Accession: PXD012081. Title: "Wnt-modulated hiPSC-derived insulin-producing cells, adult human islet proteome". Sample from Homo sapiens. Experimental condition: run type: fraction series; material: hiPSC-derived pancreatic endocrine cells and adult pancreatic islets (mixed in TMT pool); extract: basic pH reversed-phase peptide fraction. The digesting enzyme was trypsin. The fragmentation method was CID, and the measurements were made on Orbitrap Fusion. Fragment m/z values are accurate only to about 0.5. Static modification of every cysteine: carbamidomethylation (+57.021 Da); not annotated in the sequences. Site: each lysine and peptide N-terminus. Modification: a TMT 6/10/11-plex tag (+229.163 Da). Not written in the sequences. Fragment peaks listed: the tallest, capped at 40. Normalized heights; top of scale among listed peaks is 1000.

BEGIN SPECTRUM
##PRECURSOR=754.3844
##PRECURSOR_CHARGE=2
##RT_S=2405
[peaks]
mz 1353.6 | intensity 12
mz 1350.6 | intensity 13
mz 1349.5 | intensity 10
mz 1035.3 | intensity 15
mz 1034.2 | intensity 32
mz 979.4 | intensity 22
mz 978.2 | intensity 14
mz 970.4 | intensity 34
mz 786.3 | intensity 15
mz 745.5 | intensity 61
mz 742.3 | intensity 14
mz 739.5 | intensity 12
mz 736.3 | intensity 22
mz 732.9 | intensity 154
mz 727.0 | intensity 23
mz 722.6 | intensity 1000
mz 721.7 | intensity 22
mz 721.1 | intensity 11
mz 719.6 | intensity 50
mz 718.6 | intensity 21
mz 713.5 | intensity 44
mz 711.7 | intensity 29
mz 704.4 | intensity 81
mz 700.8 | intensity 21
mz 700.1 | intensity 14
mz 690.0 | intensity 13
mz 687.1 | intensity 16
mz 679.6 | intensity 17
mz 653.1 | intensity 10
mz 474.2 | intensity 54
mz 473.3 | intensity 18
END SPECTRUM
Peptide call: EDM[+15.9949]TPLNLSSR (possible, 60%) or something unlisted (possible, 40%)
Interpreted peaks: 474.2 b2, 704.4 b4-18, 722.6 b4, 745.5 prec-18^2